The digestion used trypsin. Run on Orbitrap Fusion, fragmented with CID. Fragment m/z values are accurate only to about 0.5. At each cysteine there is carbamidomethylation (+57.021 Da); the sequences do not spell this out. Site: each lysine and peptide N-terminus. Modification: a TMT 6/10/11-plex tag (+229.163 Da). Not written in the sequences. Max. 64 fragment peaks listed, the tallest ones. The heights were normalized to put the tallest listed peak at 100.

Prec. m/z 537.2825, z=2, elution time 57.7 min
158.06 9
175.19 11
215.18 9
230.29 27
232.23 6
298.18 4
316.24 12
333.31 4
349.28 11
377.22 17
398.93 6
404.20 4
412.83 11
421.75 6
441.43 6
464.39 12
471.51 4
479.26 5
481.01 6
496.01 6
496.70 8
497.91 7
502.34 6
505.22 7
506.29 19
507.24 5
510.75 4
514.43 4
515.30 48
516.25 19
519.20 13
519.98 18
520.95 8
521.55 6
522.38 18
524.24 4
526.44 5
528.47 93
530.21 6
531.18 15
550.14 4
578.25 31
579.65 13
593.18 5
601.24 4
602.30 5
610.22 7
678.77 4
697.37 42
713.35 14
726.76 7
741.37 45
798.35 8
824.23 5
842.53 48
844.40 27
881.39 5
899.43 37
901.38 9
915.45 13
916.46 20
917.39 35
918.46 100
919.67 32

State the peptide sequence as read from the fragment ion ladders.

Converting the precursor at m/z 537.2825 (2+) to neutral mass gives 1072.550 Da.

The y series is read from the C-terminus and starts from water plus a proton (19.018):
y1 175.19: +156.17 = R
y2 232.23: +57.04 = G
y3 333.31: +101.08 = T
y5 610.22: +276.91 = a gap that fits N + Y (order open)
y6 697.37: +87.15 = S
Step from the final y ion to the whole peptide (MH+): 376.19 = F with the terminal +229.16

Take a proton (1.007) as the start and read the b series from the N-terminus:
b1 377.22: +376.21 = F with the terminal +229.16
b2 464.39: +87.17 = S
b3 578.25: +113.86 = N
b4 741.37: +163.12 = Y
b5 842.53: +101.16 = T
b6 899.43: +56.90 = G
The gap from the last b ion to the whole peptide (MH+, less water) is 156.12, which corresponds to R

It matches FSNYTGR, which is 1072.550 Da by calculation.

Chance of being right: 99%
Marked peaks: 158.06 [y1-NH3], 175.19 [y1], 215.18 [y2-NH3], 232.23 [y2], 316.24 [y3-NH3], 333.31 [y3], 349.28 [a1], 377.22 [b1], 464.39 [b2], 479.26 [y4-NH3], 528.47 [prec-H2O 2+], 578.25 [b3], 593.18 [y5-NH3], 610.22 [y5], 697.37 [y6], 713.35 [a4], 741.37 [b4], 842.53 [b5], 881.39 [b6-H2O], 899.43 [b6]